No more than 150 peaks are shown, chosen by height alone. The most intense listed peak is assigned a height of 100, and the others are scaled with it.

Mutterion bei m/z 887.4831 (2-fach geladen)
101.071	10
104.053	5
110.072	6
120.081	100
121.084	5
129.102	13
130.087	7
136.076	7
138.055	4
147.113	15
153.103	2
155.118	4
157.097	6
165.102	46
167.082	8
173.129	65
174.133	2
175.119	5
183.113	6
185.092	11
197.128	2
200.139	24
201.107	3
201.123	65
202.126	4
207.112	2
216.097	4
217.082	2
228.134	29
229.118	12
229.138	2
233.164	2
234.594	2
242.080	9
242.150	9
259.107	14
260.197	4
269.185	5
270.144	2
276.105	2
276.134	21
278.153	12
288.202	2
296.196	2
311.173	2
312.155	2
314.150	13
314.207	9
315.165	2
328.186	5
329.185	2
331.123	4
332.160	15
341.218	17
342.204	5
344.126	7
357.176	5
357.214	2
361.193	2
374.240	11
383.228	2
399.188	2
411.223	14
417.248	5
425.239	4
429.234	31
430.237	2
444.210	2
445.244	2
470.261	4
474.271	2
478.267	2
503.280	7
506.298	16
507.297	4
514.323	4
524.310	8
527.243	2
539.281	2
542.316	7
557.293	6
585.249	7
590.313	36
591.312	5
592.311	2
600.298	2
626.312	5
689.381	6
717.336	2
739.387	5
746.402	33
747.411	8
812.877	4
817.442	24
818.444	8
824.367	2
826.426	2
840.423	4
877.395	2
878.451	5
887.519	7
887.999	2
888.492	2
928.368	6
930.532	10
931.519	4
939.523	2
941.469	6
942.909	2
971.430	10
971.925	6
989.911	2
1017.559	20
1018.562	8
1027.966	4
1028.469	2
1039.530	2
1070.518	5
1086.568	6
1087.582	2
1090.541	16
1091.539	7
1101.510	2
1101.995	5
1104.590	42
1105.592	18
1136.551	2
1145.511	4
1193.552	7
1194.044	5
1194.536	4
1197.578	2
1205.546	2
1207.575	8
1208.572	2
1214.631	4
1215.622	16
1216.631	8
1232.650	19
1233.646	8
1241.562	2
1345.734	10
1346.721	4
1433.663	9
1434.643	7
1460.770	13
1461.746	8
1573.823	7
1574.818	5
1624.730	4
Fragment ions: 147.11 y1 +K | 260.20 y2 +L | 374.24 y3 +N | 503.28 y4 +E | 590.31 y5 +S | 689.38 y6 +V | 746.40 y7 +G | 817.44 y8 +A | 930.53 y9 +L | 1017.56 y10 +S | 1104.59 y11 +S | 1232.65 y12 +Q | 1345.73 y13 +L | 1460.77 y14 +D | 201.12 b2 +TV | 314.21 b3 +L | 429.23 b4 +D | 542.32 b5 +L | 129.10 y1-H2O | 130.09 y1-NH3 | 357.21 y3-NH3 | 1086.57 y11-H2O | 1214.63 y12-H2O | 1215.62 y12-NH3 | 183.11 b2-H2O | 296.20 b3-H2O | 411.22 b4-H2O | 524.31 b5-H2O | 826.43 b8-H2O | 939.52 b9-H2O | 173.13 a2 | 514.32 a5 | 157.10 internal GV | 200.14 internal NL-CO | 216.10 internal QS | 217.08 internal SE | 228.13 internal NL | 229.12 internal LD | 242.15 internal LQ | 315.17 internal AGVS | 328.19 internal VLD | 331.12 internal SEN | 341.22 internal LAGV | 342.20 internal LDL | 357.18 internal DLQ | 444.21 internal DLQS | 470.26 internal LDLQ | 101.07 Q immonium | 174.13 a2 iso1 | 202.13 b2 iso1 | 229.14 internal NL iso1 | 430.24 b4 iso1 | 591.31 y5 iso1 | 592.31 y5 iso2 | 747.41 y7 iso1 | 818.44 y8 iso1 | 1018.56 y10 iso1 | 1105.59 y11 iso1 | 1216.63 y12-NH3 iso1 | 1233.65 y12 iso1
Suggested sequence: TVLDLQSSLAGVSENLK
Probability correct: 99%
Theoretical neutral mass: 1772.9520 Da | Precursor error: -0.2 ppm | Bonds covered: 15 of 16

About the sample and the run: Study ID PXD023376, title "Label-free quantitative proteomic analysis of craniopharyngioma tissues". The sample derives from Homo sapiens. Recorded for this sample: material: tumor tissue; clinical group: papillary craniopharyngioma. Digestion of the proteins employed trypsin. Acquired on Q Exactive Plus with HCD.